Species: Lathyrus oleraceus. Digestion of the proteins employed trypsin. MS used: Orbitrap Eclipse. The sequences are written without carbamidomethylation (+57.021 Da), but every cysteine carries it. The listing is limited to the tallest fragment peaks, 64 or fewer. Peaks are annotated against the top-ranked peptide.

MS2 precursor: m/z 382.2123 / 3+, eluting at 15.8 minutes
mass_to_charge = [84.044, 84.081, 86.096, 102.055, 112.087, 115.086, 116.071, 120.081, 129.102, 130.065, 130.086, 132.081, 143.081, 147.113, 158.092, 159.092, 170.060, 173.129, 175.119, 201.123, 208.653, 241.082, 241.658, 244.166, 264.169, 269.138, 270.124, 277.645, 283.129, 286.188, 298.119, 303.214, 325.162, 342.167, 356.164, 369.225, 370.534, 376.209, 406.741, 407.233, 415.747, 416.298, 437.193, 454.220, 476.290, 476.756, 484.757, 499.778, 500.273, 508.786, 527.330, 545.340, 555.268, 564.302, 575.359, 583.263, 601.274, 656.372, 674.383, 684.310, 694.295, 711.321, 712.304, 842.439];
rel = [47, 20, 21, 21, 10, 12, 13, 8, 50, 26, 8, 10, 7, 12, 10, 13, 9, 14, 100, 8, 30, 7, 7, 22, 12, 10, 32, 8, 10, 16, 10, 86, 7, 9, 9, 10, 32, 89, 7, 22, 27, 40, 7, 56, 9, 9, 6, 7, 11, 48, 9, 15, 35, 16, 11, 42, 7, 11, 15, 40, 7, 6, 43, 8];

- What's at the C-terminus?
  The residue is arginine (R).

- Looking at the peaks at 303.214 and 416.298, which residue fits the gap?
  Peak-to-peak difference 113.084; matches leucine or isoleucine (L/I), residue mass 113.084.

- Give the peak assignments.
    175.12 y1 +R
  303.21 y2 +K
  416.30 y3 +L
  208.65 y3²⁺
  545.34 y4 +E
  674.38 y5 +E
  415.75 y6²⁺ +R
  508.79 y7²⁺ +W
  158.09 y1-NH3
  286.19 y2-NH3
  527.33 y4-H2O
  264.17 y4-H2O²⁺
  656.37 y5-H2O
  406.74 y6-H2O²⁺
  407.23 y6-NH3²⁺
  499.78 y7-H2O²⁺
  500.27 y7-NH3²⁺
  298.12 b2-NH3
  454.22 b3-NH3
  583.26 b4-NH3
  711.32 b5-H2O
  712.30 b5-NH3
  356.16 b5-H2O²⁺
  476.76 b7-H2O²⁺
  376.21 prec-H2O³⁺
  601.27 int(WREE)
  84.04 imm(E-H2O)
  84.08 imm(K-NH3)
  86.10 imm(L/I)
  102.06 imm(E)
  112.09 imm(R-NH3)
  159.09 imm(W)

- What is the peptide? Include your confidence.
  * QWREELKR (prob. 0.99)

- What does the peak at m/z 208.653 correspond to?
  The ion at m/z 208.653 is y3²⁺, corresponding to the last 3 residues (LKR), charge 2+.

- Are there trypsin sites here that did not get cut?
  Missed cleavages: 2; C-terminal to R3 and K7.

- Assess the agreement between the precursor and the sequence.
  Since the calculated m/z is 382.2122, the error works out to +0.2 ppm.